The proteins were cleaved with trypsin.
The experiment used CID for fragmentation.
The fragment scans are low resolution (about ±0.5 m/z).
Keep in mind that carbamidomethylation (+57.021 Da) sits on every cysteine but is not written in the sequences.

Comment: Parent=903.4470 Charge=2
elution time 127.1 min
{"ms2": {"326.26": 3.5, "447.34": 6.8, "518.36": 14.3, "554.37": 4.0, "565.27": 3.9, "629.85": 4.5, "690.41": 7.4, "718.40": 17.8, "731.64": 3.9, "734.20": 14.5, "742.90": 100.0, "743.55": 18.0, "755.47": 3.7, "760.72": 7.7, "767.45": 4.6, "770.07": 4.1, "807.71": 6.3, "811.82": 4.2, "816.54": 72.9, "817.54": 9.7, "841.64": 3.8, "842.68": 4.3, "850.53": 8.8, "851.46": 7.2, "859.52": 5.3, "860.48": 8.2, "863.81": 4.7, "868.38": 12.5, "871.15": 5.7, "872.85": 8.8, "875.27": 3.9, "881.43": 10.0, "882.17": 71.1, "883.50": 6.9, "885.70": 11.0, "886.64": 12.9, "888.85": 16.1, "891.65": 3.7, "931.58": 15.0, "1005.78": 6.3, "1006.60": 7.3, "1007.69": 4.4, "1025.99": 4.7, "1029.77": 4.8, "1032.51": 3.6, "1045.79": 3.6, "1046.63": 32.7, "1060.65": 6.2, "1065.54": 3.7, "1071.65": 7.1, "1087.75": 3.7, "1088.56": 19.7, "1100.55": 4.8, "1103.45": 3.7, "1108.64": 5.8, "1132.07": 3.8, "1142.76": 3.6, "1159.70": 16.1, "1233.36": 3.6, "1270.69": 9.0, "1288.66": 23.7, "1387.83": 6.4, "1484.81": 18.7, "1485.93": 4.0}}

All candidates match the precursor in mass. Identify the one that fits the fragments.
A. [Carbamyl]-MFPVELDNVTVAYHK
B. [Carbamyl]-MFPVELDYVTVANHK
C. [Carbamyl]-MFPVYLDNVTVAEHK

Answer A: [Carbamyl]-MFPVELDNVTVAYHK. Totals of matched b and y ions: 15 for A, 11 for B and 6 for C.

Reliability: 0.85
Peak assignments: 447.34: y3; 718.40: y6; 817.54: y7; 931.58: y8; 1046.63: y9; 1159.70: y10; 1387.83: y12; 1484.81: y13; 742.90: y13^2; 816.54: y14^2; 1088.56: b9; 1142.76: y10-17; 734.20: y13-18^2; 1071.65: b9-17; 1060.65: a9; 518.36: y4 or b4; 1270.69: b11-18 or y11-18; 1288.66: b11 or y11; 1485.93: y13+i